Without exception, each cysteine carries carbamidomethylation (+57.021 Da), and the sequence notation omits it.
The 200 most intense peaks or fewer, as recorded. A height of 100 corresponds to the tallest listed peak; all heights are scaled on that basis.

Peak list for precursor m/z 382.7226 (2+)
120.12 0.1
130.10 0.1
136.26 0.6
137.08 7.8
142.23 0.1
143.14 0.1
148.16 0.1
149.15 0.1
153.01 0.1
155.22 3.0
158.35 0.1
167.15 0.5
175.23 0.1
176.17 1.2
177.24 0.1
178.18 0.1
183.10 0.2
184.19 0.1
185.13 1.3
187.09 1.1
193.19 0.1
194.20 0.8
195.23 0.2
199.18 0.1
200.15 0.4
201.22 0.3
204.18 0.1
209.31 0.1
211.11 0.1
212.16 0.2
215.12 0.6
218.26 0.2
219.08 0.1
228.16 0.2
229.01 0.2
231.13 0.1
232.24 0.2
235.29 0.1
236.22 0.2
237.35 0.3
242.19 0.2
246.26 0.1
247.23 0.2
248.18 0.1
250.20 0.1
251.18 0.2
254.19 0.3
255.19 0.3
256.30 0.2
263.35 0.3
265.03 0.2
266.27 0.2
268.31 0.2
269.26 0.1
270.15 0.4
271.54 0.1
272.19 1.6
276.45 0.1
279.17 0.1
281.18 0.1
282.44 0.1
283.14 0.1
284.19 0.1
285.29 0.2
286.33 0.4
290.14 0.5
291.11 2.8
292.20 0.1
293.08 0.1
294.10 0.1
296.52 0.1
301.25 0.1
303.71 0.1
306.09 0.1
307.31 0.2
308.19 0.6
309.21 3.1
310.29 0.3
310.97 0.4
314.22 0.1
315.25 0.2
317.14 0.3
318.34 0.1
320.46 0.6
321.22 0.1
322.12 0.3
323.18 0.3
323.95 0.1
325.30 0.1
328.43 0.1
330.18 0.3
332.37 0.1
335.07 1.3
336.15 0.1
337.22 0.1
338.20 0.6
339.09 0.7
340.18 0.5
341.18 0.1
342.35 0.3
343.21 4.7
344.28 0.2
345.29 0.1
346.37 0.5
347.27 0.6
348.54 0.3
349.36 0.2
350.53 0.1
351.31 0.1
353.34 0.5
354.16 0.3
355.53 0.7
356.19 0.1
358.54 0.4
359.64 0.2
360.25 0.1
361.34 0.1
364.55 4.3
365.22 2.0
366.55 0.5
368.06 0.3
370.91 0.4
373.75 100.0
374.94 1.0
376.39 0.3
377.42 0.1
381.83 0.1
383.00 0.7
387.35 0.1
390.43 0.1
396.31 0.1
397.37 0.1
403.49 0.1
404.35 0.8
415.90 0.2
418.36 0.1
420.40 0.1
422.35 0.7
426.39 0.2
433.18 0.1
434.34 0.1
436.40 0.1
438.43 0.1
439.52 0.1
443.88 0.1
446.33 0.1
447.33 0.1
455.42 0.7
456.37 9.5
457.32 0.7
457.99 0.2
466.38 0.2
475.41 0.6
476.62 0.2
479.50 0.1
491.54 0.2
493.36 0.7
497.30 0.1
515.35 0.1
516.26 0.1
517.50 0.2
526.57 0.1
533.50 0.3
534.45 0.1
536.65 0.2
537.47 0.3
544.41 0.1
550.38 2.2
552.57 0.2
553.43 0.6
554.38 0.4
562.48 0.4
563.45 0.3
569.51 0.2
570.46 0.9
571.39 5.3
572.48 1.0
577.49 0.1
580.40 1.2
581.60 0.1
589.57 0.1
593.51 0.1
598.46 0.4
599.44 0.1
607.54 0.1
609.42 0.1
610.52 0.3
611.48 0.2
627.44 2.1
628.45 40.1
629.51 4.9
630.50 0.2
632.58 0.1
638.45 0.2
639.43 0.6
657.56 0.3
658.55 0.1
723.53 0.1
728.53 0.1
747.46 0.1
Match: K(+8)GDLASR(+10)
Certainty: confident
Elemental formula: C18[13C]12H55N5[15N]6O11; Theoretical neutral mass: 763.4307 Da; Error: -0.1 ppm; Share of listed intensity explained: 70%; Backbone bonds with an ion: 4 of 6; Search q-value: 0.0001; Source protein: Large ribosomal subunit protein bL17 (rplQ, A6QJ65); Location: 53-59; Precursor neutral mass: 763.431 Da
Fragment ions:
  309.21 b3+
  343.21 y3+
  373.75 p-H2O++
  456.37 y4+
  457.32 y4+ iso1
  571.39 y5+
  572.48 y5+ iso1
  628.45 y6+
  629.51 y6+ iso1

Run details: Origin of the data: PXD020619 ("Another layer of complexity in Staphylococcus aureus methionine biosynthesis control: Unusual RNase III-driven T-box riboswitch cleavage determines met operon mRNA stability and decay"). Material from Staphylococcus aureus subsp. aureus str. Newman was analysed. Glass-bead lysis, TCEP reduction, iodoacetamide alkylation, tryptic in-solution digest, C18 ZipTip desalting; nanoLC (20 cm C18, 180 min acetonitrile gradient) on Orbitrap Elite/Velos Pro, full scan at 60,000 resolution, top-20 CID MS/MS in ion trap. Proteins were cut into peptides with trypsin. Which fragmentation method? CID. Low-resolution MS/MS; allow 0.5 m/z on fragment masses.